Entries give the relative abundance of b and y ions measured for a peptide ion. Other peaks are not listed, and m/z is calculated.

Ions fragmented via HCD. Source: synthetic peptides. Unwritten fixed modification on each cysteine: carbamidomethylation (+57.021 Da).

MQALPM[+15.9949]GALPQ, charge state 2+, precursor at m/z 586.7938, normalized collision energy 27
147.0764	65 (y1)
244.1292	100 (y2)
331.1435	11 (b3)
357.2133	5 (y3)
729.3600	9 (y7)
745.3372	6 (b7)
816.3743	22 (b8)
929.4583	31 (b9)

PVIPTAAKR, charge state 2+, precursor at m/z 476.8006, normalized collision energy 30
175.1190	11 (y1)
197.1284	71 (b2)
310.2125	14 (b3)
322.1979	14 (y6^2+)
378.7400	10 (y7^2+)
445.2881	1 (y4)
546.3358	3 (y5)
643.3886	100 (y6)
756.4727	24 (y7)
855.5411	5 (y8)

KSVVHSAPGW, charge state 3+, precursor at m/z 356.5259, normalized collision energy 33
205.0972	88 (y1)
216.1343	5 (b2)
262.1186	30 (y2)
276.1686	80 (b5^2+)
315.2027	7 (b3)
319.6847	100 (b6^2+)
355.2032	57 (b7^2+)
359.1714	7 (y3)
377.1876	11 (y7^2+)
403.7296	10 (b8^2+)
414.2711	29 (b4)
551.3300	17 (b5)
638.3621	6 (b6)
709.3992	34 (b7)